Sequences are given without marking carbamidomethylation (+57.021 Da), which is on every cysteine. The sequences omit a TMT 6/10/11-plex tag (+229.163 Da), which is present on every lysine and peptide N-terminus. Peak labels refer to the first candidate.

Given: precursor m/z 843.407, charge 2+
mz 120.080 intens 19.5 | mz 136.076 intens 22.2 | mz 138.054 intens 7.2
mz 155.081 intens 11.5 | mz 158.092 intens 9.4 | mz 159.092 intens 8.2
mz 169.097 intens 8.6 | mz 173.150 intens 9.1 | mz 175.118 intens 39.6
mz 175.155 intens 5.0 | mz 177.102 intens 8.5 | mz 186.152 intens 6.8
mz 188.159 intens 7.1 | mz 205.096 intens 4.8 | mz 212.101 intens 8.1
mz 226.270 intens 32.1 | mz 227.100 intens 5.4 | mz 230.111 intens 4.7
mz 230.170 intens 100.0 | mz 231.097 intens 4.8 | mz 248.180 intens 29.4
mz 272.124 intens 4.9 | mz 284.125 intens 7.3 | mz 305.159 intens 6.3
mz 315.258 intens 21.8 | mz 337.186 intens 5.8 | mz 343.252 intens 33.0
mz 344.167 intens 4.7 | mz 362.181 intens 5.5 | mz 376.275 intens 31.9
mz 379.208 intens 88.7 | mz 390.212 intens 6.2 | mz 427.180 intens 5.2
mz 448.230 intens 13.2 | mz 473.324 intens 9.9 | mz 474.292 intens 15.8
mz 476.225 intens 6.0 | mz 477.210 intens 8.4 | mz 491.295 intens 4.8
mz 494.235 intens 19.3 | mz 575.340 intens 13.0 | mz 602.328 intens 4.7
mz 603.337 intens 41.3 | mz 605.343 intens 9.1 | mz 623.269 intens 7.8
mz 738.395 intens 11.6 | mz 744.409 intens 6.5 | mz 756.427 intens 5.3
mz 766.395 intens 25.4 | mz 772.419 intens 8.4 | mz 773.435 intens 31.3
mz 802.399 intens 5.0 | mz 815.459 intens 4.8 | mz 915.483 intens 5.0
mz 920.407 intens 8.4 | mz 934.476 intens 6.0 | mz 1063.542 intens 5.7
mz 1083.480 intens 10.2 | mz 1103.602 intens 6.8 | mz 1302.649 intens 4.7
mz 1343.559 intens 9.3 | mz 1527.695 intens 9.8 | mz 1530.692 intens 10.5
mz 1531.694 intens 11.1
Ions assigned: y1 at 175.118, y3 at 379.208, y4 at 494.235, y5 at 623.269, y8 at 920.407, y9 at 1083.480, y11 at 1343.559, b1 at 343.252, b2 at 474.292, b3 at 603.337, b4 at 766.395, b6 at 934.476, b7 at 1063.542, y1-NH3 at 158.092, y2-NH3 at 305.159, y3-NH3 at 362.181, y4-H2O at 476.225, y4-NH3 at 477.210, a1 at 315.258, a3 at 575.340, internal-PA at 169.097, internal-GF-CO at 177.102, internal-GF at 205.096, internal-PAEE at 427.180, imm(F) at 120.080, imm(Y) at 136.076, intact tag at 230.170
First choice: LMEYPAEEN[Deamidated]GFR
ID confidence: 99%
Other contenders: nothing close
Modifications: deamidation on N9
Theoretical neutral mass: 1684.7970 Da
Backbone bonds with an ion: 9 of 11
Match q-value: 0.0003
Protein: Autophagy protein 5 (ATG5, Q9H1Y0)
Protein positions: 172-183
Organism: Homo sapiens

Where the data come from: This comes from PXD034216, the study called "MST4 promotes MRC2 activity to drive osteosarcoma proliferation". The sample derives from Homo sapiens. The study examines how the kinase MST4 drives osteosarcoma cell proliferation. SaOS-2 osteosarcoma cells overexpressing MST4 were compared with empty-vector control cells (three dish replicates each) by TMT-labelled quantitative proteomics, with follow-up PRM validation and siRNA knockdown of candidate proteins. The sample: strain: SaOS-2; material: osteosarcoma cells; tmt mix: MST4 overexpression and empty vector control, three replicates each. Digestion enzyme: trypsin. Instrument: Orbitrap Fusion; fragmentation: HCD.